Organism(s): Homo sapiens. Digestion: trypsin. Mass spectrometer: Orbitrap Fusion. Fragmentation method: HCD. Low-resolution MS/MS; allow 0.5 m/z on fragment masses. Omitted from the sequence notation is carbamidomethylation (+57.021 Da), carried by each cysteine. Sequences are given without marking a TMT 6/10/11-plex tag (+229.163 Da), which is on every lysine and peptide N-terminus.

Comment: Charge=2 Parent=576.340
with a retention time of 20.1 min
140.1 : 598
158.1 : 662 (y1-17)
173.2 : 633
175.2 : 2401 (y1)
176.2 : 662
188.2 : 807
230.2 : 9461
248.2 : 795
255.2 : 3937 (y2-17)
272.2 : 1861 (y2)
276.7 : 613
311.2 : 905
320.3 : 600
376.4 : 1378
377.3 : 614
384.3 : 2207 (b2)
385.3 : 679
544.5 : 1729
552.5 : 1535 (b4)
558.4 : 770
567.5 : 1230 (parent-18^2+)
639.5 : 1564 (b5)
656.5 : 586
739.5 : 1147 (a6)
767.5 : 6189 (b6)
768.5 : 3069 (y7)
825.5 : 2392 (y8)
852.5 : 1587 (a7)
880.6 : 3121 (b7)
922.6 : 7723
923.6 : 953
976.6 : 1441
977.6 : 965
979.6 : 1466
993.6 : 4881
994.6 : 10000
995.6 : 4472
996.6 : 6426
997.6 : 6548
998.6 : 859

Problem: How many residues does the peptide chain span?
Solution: Length: 9 residues.

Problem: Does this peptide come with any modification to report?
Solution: No reportable modification.

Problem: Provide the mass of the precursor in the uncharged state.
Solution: Neutral mass: 1150.665 Da; formula: (m/z − 1.00728) × 2.

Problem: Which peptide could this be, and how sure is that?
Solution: PGPASQLPR
Match confidence: 99%